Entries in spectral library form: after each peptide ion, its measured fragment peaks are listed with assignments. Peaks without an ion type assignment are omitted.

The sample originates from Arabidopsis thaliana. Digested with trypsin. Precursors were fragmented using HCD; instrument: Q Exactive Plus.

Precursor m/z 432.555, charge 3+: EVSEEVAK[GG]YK
peak 102.055 36 (a1+)
peak 129.102 48 (y1-H2O+)
peak 130.086 16 (y1-NH3+)
peak 136.076 21 (immonium Y)
peak 147.113 35 (y1+)
peak 201.123 70 (a2+)
peak 211.107 30 (b2-H2O+)
peak 229.117 18 (b2+)
peak 298.140 19 (b3-H2O+)
peak 310.176 64 (y2+)
peak 312.178 9 (y4++)
peak 328.113 12 (internal-SEE-H2O)
peak 346.124 58 (internal-SEE)
peak 427.182 12 (b4-H2O+)
peak 445.192 16 (b4+)
peak 477.249 13 (internal-AK[GG]Y)
peak 482.238 11 (y7-NH3++)
peak 552.314 59 (y3+)
peak 574.230 14 (b5+)
peak 623.350 100 (y4+)
peak 722.421 31 (y5+)
peak 851.459 27 (y6+)
Confidence: 99%

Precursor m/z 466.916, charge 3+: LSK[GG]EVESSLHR
peak 102.055 33 (immonium E)
peak 110.071 16 (immonium H)
peak 156.592 9 (y2++)
peak 173.128 31 (a2+)
peak 175.119 44 (y1+)
peak 201.123 31 (b2+)
peak 213.133 7 (y3++)
peak 256.650 9 (y4++)
peak 300.166 25 (y5++)
peak 312.178 42 (y2+)
peak 330.177 8 (internal-SK[GG])
peak 355.681 15 (y6-H2O++)
peak 364.689 6 (y6++)
peak 372.188 11 (internal-K[GG]E)
peak 414.219 7 (y7++)
peak 425.261 35 (y3+)
peak 443.262 7 (b3+)
peak 459.219 10 (internal-SK[GG]E)
peak 460.916 12 (precursor-H2O+++)
peak 461.241 5 (precursor-NH3+++)
peak 469.737 10 (y8-H2O++)
peak 471.256 8 (internal-K[GG]EV)
peak 478.742 7 (y8++)
peak 512.293 44 (y4+)
peak 558.286 7 (internal-SK[GG]EV)
peak 572.305 14 (b4+)
peak 599.325 100 (y5+)
peak 599.808 25 (y9++)
peak 634.323 9 (y10-H2O++)
peak 643.329 40 (y10++)
peak 671.367 17 (b5+)
peak 710.359 15 (y6-H2O+)
peak 728.367 50 (y6+)
peak 827.434 26 (y7+)
peak 956.474 24 (y8+)
Confidence: 99%

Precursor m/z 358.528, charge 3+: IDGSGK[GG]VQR
peak 117.066 5 (internal-GS-CO)
peak 127.050 6 (internal-GS-H2O)
peak 145.061 23 (internal-GS)
peak 173.056 22 (internal-DG)
peak 175.119 59 (y1+)
peak 201.123 32 (a2+)
peak 229.118 25 (b2+)
peak 242.077 6 (internal-DGS-H2O)
peak 260.087 10 (internal-DGS)
peak 286.153 11 (y2-NH3+)
peak 303.177 71 (y2+)
peak 322.696 21 (y4++)
peak 351.205 16 (y5++)
peak 369.188 6 (internal-SGK[GG]-H2O)
peak 385.716 19 (y6-H2O++)
peak 386.213 11 (y6-NH3++)
peak 387.196 9 (internal-SGK[GG])
peak 394.721 30 (y6++)
peak 402.245 100 (y3+)
peak 414.229 11 (y7-H2O++)
peak 414.720 14 (y7-NH3++)
peak 423.232 15 (y7++)
peak 444.221 6 (internal-GSGK[GG])
peak 471.741 7 (y8-H2O++)
peak 480.748 10 (y8++)
peak 486.269 3 (internal-SGK[GG]V)
peak 644.385 28 (y4+)
peak 701.405 42 (y5+)
peak 788.436 17 (y6+)
Confidence: 99%

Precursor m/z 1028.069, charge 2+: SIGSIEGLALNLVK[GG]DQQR
peak 101.071 21 (immonium Q)
peak 173.127 31 (a2+)
peak 175.118 72 (y1+)
peak 201.122 24 (b2+)
peak 240.132 17 (b3-H2O+)
peak 242.148 25 (internal-GLA)
peak 300.156 18 (internal-IEG)
peak 327.164 25 (b4-H2O+)
peak 345.174 24 (b4+)
peak 412.255 15 (internal-LALN)
peak 431.235 35 (y3+)
peak 440.252 23 (b5-H2O+)
peak 546.259 52 (y4+)
peak 626.314 21 (b7-H2O+)
peak 788.397 75 (y5+)
peak 887.467 46 (y6+)
peak 1000.553 31 (y7+)
peak 1114.591 100 (y8+)
peak 1227.678 96 (y9+)
peak 1298.709 97 (y10+)
peak 1468.813 67 (y12+)
Confidence: 90%

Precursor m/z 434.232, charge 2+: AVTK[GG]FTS
peak 106.050 20 (y1+)
peak 120.081 12 (immonium F)
peak 143.118 100 (a2+)
peak 171.113 34 (b2+)
peak 189.087 3 (y2-H2O+)
peak 207.097 8 (y2+)
peak 221.128 3 (internal-FT-CO)
peak 249.122 5 (internal-FT)
peak 272.162 2 (b3+)
peak 336.154 3 (y3-H2O+)
peak 344.193 25 (internal-TK[GG])
peak 354.165 1 (y3+)
peak 372.706 1 (b6-H2O++)
peak 390.213 8 (internal-K[GG]F)
peak 473.254 5 (internal-TK[GG]F-H2O)
peak 491.260 28 (internal-TK[GG]F)
peak 592.308 12 (internal-TK[GG]FT)
peak 596.305 4 (y4+)
peak 643.356 4 (b5-H2O+)
peak 679.340 6 (y5-H2O+)
peak 697.353 14 (y5+)
Confidence: 98%